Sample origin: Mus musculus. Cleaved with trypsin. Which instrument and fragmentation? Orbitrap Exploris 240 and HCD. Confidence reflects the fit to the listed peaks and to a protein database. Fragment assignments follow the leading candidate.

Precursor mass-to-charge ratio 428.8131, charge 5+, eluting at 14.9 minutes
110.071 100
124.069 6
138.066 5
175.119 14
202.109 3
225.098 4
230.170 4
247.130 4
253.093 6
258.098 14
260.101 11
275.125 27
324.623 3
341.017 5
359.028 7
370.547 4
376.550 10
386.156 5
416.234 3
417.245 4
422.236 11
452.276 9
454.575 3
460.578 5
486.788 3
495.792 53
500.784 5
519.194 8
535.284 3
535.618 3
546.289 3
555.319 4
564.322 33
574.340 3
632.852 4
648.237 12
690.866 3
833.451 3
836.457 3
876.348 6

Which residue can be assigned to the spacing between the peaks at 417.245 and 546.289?
For a gap of 129.044, the match is glutamate (E), with residue mass 129.043.

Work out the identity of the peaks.
175.119	y1+ +R
417.245	y3+ +IE
546.289	y4+ +E
452.276	y5++ +K[+229.1629]
495.792	y6++ +S
564.322	y7++ +H
376.550	y7+++
632.852	y8++ +H
422.236	y8+++
460.578	y9+++ +D
275.125	b2+ +HH
138.066	b2++
519.194	b4+ +ED
260.101	b4++
648.237	b5+ +E
324.623	b5++
876.348	b7+ +ID
486.788	y6-H2O++
555.319	y7-H2O++
386.156	b3-H2O+
247.130	a2+
225.098	internal-HS
253.093	internal-DH
574.340	internal-SK[+229.1629]E
110.071	imm. H
230.170	whole tag

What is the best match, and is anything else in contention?
HHEDEIDHHSK[+229.1629]EIER
Confidence: high, 99%

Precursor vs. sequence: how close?
Error -0.2 ppm vs. calculated m/z 428.8132.

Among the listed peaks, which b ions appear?
b2, b4, b5 and b7.